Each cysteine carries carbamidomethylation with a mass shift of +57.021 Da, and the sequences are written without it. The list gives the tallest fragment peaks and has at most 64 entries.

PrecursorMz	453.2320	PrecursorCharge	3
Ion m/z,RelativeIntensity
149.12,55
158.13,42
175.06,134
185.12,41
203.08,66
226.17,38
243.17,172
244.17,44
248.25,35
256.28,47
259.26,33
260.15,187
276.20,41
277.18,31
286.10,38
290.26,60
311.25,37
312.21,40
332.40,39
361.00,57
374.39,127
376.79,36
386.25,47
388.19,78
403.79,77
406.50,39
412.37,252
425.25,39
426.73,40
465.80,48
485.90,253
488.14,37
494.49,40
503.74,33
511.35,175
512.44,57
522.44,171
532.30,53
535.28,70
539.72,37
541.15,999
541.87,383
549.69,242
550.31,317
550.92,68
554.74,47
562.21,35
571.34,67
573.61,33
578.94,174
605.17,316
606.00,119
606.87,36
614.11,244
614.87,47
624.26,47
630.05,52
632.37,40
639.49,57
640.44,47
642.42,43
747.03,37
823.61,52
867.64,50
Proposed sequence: MQQFALQHQAR
Match confidence: 99%
Formula: C58H92N20O16S; Theoretical neutral mass: 1356.6721 Da; Precursor error: +1.5 ppm; Intensity explained: 33%; Backbone bonds with an ion: 9 of 10; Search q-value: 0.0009
What each peak is:
- 175.06: y1
- 243.17: b2-NH3
- 260.15: b2
- 374.39: y3
- 376.79: y6^2
- 388.19: b3
- 412.37: y7^2
- 485.90: y8^2
- 511.35: y4
- 512.44: y4 iso1
- 535.28: b4
- 549.69: y9^2
- 614.11: y10^2
- 639.49: y5
- 823.61: y7

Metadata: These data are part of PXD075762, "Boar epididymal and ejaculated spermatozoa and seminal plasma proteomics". This one is from Sus scrofa domesticus. Conditions of this sample: strain: Pietrain; material: epididymal spermatozoa; health: mature fertile; fraction: gel band 14; extract: SDS extraction, SDS-PAGE in-gel tryptic digest. The peptides result from digestion with trypsin. Spectra were acquired by CID fragmentation; the instrument was LTQ Orbitrap Velos. Fragments were measured at unit resolution, so match them within 0.5 m/z.